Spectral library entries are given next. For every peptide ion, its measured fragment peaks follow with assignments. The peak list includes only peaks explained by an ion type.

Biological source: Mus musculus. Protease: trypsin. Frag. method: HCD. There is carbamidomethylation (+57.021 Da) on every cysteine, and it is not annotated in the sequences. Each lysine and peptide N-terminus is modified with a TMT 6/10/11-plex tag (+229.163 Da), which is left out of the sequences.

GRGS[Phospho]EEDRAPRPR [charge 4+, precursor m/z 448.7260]
102.056 <22> immonium E
112.088 <49> immonium R-NH3
157.109 <25> y1-H2O
175.120 <27> y1
222.150 <20> b2++
251.493 <27> y6+++
272.172 <39> y2
285.172 <28> b4-H3PO4++
298.685 <30> y5++
349.694 <25> b5-H3PO4++
368.222 <25> y6-NH3++
414.215 <27> b6-H3PO4++
424.233 <100> parent-H3PO4++++
425.736 <22> y7-NH3++
471.729 <59> b7-H3PO4++
490.258 <21> y8-NH3++
508.300 <32> y4-NH3
Match probability: 99%